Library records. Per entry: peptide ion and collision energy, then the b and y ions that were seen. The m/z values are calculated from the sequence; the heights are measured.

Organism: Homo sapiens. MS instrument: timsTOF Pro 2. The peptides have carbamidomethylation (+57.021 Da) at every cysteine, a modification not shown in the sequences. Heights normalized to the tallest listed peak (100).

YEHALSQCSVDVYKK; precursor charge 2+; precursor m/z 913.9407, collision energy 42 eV
275.208 65 y2
430.172 66 b3
438.271 65 y3
501.209 87 b4
537.340 37 y4
614.293 100 b5
652.366 46 y5
701.325 69 b6
838.467 14 y7
1076.447 15 b9
1126.556 17 y9
1175.515 56 b10
1213.588 75 y10
1290.542 30 b11
1326.672 70 y11
1389.610 14 b12
1397.709 34 y12
1534.768 31 y13

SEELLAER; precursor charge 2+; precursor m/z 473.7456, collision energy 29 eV
175.119 51 y1
346.124 18 b3
375.199 49 y3
459.209 23 b4
488.283 81 y4
601.367 47 y5
730.409 100 y6
859.452 9 y7

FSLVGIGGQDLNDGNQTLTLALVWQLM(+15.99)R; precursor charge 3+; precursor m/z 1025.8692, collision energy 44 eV
348.192 49 b3
435.238 49 y3
447.260 30 b4
563.297 100 y4
617.366 45 b6
680.394 53 y11 2+
749.376 49 y5
848.445 11 y6
961.529 26 y7
974.494 25 b10
1032.566 26 y8
1087.578 65 b11
1201.610 41 y21 2+
1246.698 57 y10
1359.782 35 y11
1373.670 26 b14

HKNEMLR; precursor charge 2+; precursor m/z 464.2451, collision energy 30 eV
266.161 17 b2
419.243 13 y3
509.247 26 b4
548.286 24 y4
640.287 12 b5
662.329 100 y5
753.371 36 b6
790.424 44 y6